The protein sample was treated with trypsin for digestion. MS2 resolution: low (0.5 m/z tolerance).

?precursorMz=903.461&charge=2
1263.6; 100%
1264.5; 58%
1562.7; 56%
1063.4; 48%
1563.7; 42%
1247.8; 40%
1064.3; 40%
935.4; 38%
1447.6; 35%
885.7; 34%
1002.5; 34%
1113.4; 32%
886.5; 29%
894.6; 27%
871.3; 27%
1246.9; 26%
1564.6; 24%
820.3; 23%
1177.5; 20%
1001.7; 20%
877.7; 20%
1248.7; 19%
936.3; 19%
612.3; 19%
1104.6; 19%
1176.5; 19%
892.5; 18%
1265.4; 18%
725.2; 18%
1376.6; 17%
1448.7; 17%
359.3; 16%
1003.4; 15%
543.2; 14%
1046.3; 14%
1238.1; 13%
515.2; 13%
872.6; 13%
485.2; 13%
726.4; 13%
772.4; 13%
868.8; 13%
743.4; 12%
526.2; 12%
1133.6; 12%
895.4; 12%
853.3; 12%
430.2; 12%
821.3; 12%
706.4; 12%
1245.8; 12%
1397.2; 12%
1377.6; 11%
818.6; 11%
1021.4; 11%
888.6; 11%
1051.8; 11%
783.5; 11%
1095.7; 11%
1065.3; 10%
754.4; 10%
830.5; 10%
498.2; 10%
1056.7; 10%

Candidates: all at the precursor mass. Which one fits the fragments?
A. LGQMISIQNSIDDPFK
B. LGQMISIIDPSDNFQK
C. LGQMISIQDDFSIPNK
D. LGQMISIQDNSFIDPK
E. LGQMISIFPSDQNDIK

LGQMISIQDNSFIDPK, labeled D.

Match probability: 99%
Interpreted peaks: b4 = 430.2, a5 = 515.2, b5-17 = 526.2, b5 = 543.2, b6-18 = 612.3, y6 = 706.4, b7 = 743.4, y13^2 = 754.4, y7 = 820.3, y7+i = 821.3, b8-18 = 853.3, b8 = 871.3, p-18^2 = 894.6, y8 = 935.4, y8+i = 936.3, y9 = 1063.4, y9+i = 1064.3, y10 = 1176.5, y11 = 1263.6, y11+i = 1264.5, y12 = 1376.6, y12+i = 1377.6, b13 = 1447.6, b13+i = 1448.7, b14 = 1562.7, b14+i = 1563.7